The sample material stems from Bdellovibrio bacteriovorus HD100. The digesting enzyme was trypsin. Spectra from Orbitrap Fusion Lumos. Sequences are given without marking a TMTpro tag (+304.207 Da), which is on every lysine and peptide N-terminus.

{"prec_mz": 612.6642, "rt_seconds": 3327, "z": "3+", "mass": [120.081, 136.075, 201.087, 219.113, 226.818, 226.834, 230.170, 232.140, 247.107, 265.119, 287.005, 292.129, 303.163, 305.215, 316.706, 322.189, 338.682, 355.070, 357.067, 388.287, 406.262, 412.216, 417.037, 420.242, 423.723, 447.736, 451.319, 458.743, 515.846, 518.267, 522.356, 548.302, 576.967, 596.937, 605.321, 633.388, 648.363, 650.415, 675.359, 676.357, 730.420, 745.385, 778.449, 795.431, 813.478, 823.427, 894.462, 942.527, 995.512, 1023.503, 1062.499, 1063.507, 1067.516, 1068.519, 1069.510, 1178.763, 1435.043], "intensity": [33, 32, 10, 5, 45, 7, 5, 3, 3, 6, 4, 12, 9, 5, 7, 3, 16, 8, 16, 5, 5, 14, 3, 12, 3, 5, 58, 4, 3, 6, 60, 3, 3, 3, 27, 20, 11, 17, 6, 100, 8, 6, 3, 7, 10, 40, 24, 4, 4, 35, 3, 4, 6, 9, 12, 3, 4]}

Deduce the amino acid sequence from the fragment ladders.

Precursor record: m/z 612.6642 | charge 3+ | neutral mass 1834.971 Da.

Reading from the C-terminal end, the y series starts at water plus a proton (19.018):
y1 451.319: +432.301 = K(+304.21)
y2 522.356: +71.037 = A
y3 650.415: +128.059 = Q
y4 813.478: +163.063 = Y
y5 942.527: +129.049 = E
Last y ion to MH+: 893.45 = a gap, left open

Reading the b ions from the N-terminus, with a proton (1.007) as the start:
b1 420.242: +419.235 = D with the terminal +304.21
b2 548.302: +128.060 = Q
b3 605.321: +57.019 = G
b4 676.357: +71.036 = A
b5 823.427: +147.070 = F
b6 894.462: +71.035 = A
b7 1023.503: +129.041 = E

The spectrum matches DQGAFAEYQAK, whose calculated mass is 1834.971 Da.

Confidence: 0.99
Peak labels: 120.081 is immonium F | 136.075 is immonium Y | 201.087 is AE internal | 219.113 is AF internal | 292.129 is YQ internal | 305.215 is cleaved tag | 420.242 is b_1 | 451.319 is y_1 | 522.356 is y_2 | 548.302 is b_2 | 605.321 is b_3 | 633.388 is y_3-NH3 | 648.363 is a_4 | 650.415 is y_3 | 676.357 is b_4 | 795.431 is a_5 | 813.478 is y_4 | 823.427 is b_5 | 894.462 is b_6 | 942.527 is y_5 | 995.512 is a_7 | 1023.503 is b_7